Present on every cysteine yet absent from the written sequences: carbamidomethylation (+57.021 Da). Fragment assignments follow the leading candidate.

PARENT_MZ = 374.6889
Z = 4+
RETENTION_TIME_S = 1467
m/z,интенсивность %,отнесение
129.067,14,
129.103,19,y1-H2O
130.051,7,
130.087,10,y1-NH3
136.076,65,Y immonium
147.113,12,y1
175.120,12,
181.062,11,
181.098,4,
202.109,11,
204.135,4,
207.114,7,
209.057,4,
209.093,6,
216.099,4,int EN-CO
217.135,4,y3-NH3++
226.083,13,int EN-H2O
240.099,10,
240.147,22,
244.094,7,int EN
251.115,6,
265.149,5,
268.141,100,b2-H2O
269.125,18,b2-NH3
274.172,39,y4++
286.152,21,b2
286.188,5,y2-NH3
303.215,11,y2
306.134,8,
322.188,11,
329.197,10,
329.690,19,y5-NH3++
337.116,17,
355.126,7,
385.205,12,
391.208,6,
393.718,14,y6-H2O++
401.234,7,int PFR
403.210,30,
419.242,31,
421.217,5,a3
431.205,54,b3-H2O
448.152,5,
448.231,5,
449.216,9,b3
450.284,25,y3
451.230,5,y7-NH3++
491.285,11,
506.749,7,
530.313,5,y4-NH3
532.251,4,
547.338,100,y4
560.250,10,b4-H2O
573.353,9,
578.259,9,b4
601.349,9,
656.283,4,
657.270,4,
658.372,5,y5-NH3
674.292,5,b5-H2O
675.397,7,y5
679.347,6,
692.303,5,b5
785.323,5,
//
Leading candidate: ERYENEQPFRK
Conf.: high, 99%
Calculated mass: 1494.7215 Da
Mass error: +3.3 ppm
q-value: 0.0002
Protein: Phakinin (BFSP2, Q13515)
Residues: 190-200
Organism: Homo sapiens
Residues the ladder does not order: E1-R2

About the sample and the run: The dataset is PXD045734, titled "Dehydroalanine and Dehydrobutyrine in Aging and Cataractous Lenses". The analysed material came from Homo sapiens. Recorded for this sample: material: lens fiber cells; extract: urea-insoluble fraction; lens region: outer nucleus. enzyme=trypsin. Run on Q Exactive, fragmented with HCD.